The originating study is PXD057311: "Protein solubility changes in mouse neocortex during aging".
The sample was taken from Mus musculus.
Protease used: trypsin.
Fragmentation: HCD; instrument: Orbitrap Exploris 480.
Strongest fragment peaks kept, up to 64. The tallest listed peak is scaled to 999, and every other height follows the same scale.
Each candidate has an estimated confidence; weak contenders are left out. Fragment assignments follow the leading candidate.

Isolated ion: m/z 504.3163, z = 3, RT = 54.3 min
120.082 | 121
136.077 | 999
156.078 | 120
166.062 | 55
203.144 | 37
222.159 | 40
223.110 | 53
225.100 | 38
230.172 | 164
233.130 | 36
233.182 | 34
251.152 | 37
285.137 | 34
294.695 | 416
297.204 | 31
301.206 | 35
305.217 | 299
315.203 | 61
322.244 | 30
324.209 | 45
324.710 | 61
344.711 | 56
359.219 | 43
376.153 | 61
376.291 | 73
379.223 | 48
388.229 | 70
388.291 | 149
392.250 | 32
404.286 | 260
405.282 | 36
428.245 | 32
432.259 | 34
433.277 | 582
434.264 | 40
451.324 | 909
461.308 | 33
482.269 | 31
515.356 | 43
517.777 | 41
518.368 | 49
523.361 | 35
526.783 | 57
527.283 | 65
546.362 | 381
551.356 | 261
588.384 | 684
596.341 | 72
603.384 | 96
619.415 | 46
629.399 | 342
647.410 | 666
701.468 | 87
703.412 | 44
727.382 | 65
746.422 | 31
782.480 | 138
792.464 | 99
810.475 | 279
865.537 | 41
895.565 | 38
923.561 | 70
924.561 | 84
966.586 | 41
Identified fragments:
451.324,y(1) +K[TMTpro]
588.384,y(2) +H
294.695,y(2) 2+
701.468,y(3) +I
433.277,b(1) +[TMTpro]-Q
546.362,b(2) +L
647.410,b(3) +T
810.475,b(4) +Y
923.561,b(5) +I
629.399,b(3)-H2O
792.464,b(4)-H2O
405.282,a(1)
518.368,a(2)
619.415,a(3)
782.480,a(4)
895.565,a(5)
251.152,IH internal
136.077,imm Y
305.217,cleaved tag
Proposed sequence: [TMTpro]-QLTYIHK[TMTpro]
Match probability: 99%
Not ruled out: none in contention
Elemental formula: C58[13C]14H117N13[15N]4O17
Mass error: +7.0 ppm
Intensity explained: 68%
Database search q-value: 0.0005
Protein: Peroxisomal carnitine O-octanoyltransferase (Crot, Q9DC50)
Location: 220-226